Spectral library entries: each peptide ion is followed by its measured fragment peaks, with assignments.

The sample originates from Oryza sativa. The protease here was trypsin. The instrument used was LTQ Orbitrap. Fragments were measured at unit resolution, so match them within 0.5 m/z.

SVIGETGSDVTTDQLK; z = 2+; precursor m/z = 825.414
261.33 / 5
288.31 / 5
379.03 / 4
388.45 / 4
407.24 / 4
440.25 / 5
447.46 / 6
458.06 / 4
486.46 / 7
487.32 / 6
503.38 / 14 = y4
524.16 / 6
525.11 / 4
551.31 / 6
568.76 / 5
587.41 / 9 = b6
604.39 / 18 = y5
610.48 / 4
629.30 / 8
638.64 / 6
639.31 / 24
640.57 / 4
646.48 / 10
664.34 / 11
666.82 / 20 = y13-H2O²⁺
669.52 / 6
670.41 / 8
679.74 / 4
696.24 / 5
705.16 / 62 = y6
705.80 / 10
706.57 / 17
712.95 / 6
723.59 / 63 = y14-H2O²⁺
729.55 / 4
732.34 / 100 = y14²⁺
733.10 / 40
735.71 / 6
738.08 / 9
761.29 / 5
764.26 / 16
770.21 / 16
781.30 / 9
781.92 / 5 = y15²⁺
782.72 / 4
783.67 / 4
796.42 / 8
798.86 / 4
803.68 / 15
804.66 / 18
805.62 / 4
807.56 / 74
808.76 / 16
813.69 / 14
816.32 / 32 = precursor-H2O²⁺
846.43 / 9 = b9
864.50 / 7
883.47 / 5
892.49 / 5
918.86 / 4
919.74 / 5
920.56 / 8
927.64 / 28
945.22 / 25 = b10
946.25 / 16 = b10 M+1
955.16 / 9
970.17 / 13
1003.98 / 13
1004.96 / 4
1006.50 / 22 = y9
1028.57 / 9 = b11-H2O
1045.30 / 5
1046.19 / 15
1047.07 / 6
1047.86 / 7
1059.17 / 18
1063.27 / 61 = y10
1064.26 / 28 = y10 M+1
1077.77 / 6
1101.19 / 5
1110.69 / 6
1119.44 / 6
1129.86 / 7
1133.89 / 8
1148.26 / 9
1162.60 / 4
1164.38 / 40 = y11
1165.56 / 31 = y11 M+1
1240.30 / 4
1294.41 / 4
1332.82 / 5
1334.62 / 6
1350.59 / 34 = y13
1351.72 / 5 = y13 M+1
1372.22 / 4
1390.28 / 13
1391.43 / 6
1485.91 / 13
1503.73 / 15 = b15
1504.74 / 5 = b15 M+1
Match confidence: very high, 99%

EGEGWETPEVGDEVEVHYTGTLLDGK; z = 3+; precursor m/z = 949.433
326.42 / 2
355.18 / 4 = b4-H2O
424.06 / 2
486.32 / 4
487.62 / 3
495.28 / 3
502.50 / 2
513.07 / 5
513.96 / 2
523.38 / 4
531.30 / 2
541.28 / 27 = b5-H2O
542.18 / 3 = b5-H2O M+1
553.16 / 5
628.56 / 3
652.52 / 2
669.14 / 3
670.32 / 10 = b6-H2O
671.31 / 3 = b6-H2O M+1
686.63 / 2
687.97 / 4
698.28 / 2
716.55 / 3 = y13²⁺
726.84 / 2
753.40 / 5
770.71 / 2
771.31 / 20 = b7-H2O
772.32 / 5 = b7-H2O M+1
781.10 / 7 = y14²⁺
788.94 / 4
789.82 / 2
804.55 / 2 = y8
819.07 / 3
825.36 / 3
838.46 / 8
867.18 / 31 = y16²⁺
881.67 / 6
882.63 / 7
900.40 / 3
916.34 / 6
917.05 / 8
923.02 / 15
927.55 / 4
931.17 / 7
932.08 / 7
937.71 / 56
938.86 / 3
967.49 / 2 = y9
979.08 / 2
981.10 / 4 = y18²⁺
998.16 / 2
1016.46 / 4
1020.75 / 10 = y19-H2O²⁺
1027.70 / 2
1029.30 / 52
1029.92 / 100 = y19²⁺
1031.02 / 9
1043.16 / 5
1055.11 / 3
1058.08 / 4
1064.10 / 4
1069.09 / 2
1070.97 / 6
1071.62 / 3
1079.87 / 54 = y20²⁺
1080.69 / 85
1082.27 / 6
1083.36 / 6
1091.44 / 3
1096.28 / 5
1104.39 / 5
1105.39 / 2
1114.50 / 3 = b10
1122.67 / 2
1126.42 / 11
1127.14 / 3
1135.41 / 11 = y21-H2O²⁺
1136.05 / 25
1136.85 / 3
1144.48 / 60 = y21²⁺
1145.20 / 63
1148.21 / 2
1170.71 / 3
1171.56 / 5 = b11
1178.50 / 2
1180.05 / 14
1180.87 / 10
1181.56 / 4
1228.73 / 2
1237.60 / 21 = y22²⁺
1238.92 / 4
1265.26 / 3
1266.48 / 25 = y23²⁺
1304.08 / 3
1313.70 / 2
1321.87 / 6
1322.56 / 10 = b24²⁺
1337.05 / 2
1643.63 / 2 = b15
1725.72 / 2
Match confidence: very high, 99%

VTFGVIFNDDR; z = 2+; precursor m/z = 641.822
201.20 / 2 = b2
285.05 / 2
290.29 / 9 = y2
306.15 / 2
377.27 / 3 = a4
386.95 / 7
405.16 / 10 = y3 or b4
417.26 / 2
449.28 / 2
459.16 / 2
460.12 / 3
476.25 / 7
477.14 / 2
486.33 / 20 = b5-H2O
494.16 / 2
496.58 / 3
500.05 / 4
502.05 / 3
504.27 / 30 = b5
505.08 / 3 = b5 M+1
513.22 / 2
518.19 / 4
519.28 / 36 = y4
522.23 / 2
527.54 / 2
533.33 / 4
541.70 / 42 = y9²⁺
554.01 / 3
556.62 / 3
562.62 / 7
568.07 / 3
568.95 / 2
572.30 / 4
576.70 / 3
579.87 / 33
580.75 / 2
582.10 / 3
583.40 / 3
589.22 / 4
591.32 / 3
592.26 / 3
593.57 / 3
594.35 / 2
595.39 / 2
596.45 / 5
598.59 / 2
599.32 / 22 = b6-H2O
605.41 / 4
611.01 / 2
613.32 / 2
615.14 / 2
617.19 / 22 = b6
618.44 / 3
620.38 / 5
623.21 / 13
624.16 / 16
625.07 / 3
629.32 / 7
632.63 / 20 = precursor-H2O²⁺
633.33 / 3
664.32 / 5
665.21 / 7
666.37 / 83 = y5
678.38 / 4
699.30 / 4
707.87 / 3
719.29 / 2
723.41 / 2
736.36 / 2
742.69 / 2
745.71 / 2
746.37 / 7 = b7-H2O
764.17 / 14 = b7
778.83 / 13
779.53 / 100 = y6
783.12 / 3
793.34 / 2
797.76 / 5
798.51 / 2
810.53 / 2
846.66 / 2
860.14 / 8
861.44 / 2
869.13 / 14
870.08 / 3
878.31 / 17 = y7 or b8
895.45 / 2
897.03 / 4
913.19 / 4
913.95 / 2
935.41 / 27 = y8
993.11 / 10
997.47 / 2
1004.40 / 2
1009.51 / 2
1025.25 / 2
1082.51 / 24 = y9
1108.40 / 3 = b10
1134.95 / 2
1183.52 / 2 = y10
Match confidence: very high, 99%

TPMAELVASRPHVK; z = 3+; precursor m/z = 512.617
171.08 / 2 = a2
199.08 / 4 = b2
201.11 / 1
235.23 / 1
246.22 / 2
276.23 / 2
312.31 / 4
330.26 / 1
349.14 / 4
362.14 / 1
375.31 / 2
398.06 / 3
399.22 / 1
401.27 / 2
406.27 / 2
414.91 / 1
419.98 / 2
430.91 / 4
438.68 / 1
441.15 / 1
446.98 / 10 = y12³⁺ or y8²⁺
448.31 / 5
455.64 / 1
456.45 / 1
463.17 / 2
463.84 / 1
473.20 / 8 = y13-H2O³⁺
477.45 / 7
478.58 / 4
479.20 / 100 = y13³⁺
480.30 / 5
482.33 / 2
483.30 / 1
486.15 / 3
486.81 / 1
488.53 / 2
492.20 / 3
494.25 / 2
495.31 / 2
498.20 / 6
500.60 / 10
501.45 / 2
503.00 / 7
504.21 / 12 = y9²⁺
519.66 / 1
534.81 / 4
535.47 / 4
548.32 / 1
550.45 / 1
559.41 / 3
560.07 / 2
563.37 / 4
564.43 / 1
568.58 / 26 = y10²⁺ or b11-H2O²⁺
570.60 / 2
573.64 / 1
577.30 / 1
584.20 / 4
584.91 / 4
595.24 / 4
596.31 / 2
596.99 / 1
604.12 / 60 = y11²⁺
605.32 / 4
606.31 / 2
617.41 / 3
625.65 / 2
631.73 / 2
636.85 / 2
644.85 / 2
645.88 / 10 = b12²⁺
646.65 / 2
648.35 / 2
651.35 / 1
653.77 / 1
654.85 / 2
657.70 / 1
660.52 / 7
666.56 / 4
669.62 / 96 = y12²⁺
670.53 / 2
672.39 / 2
681.48 / 2
682.57 / 1
691.47 / 3
695.37 / 7
696.01 / 4
702.27 / 2
704.66 / 4
705.66 / 1
718.13 / 23 = y13²⁺
723.33 / 1
747.31 / 2
763.44 / 1
764.52 / 2
776.60 / 1
794.54 / 3 = y7
809.56 / 2
838.30 / 1
839.51 / 1
Match confidence: very high, 99%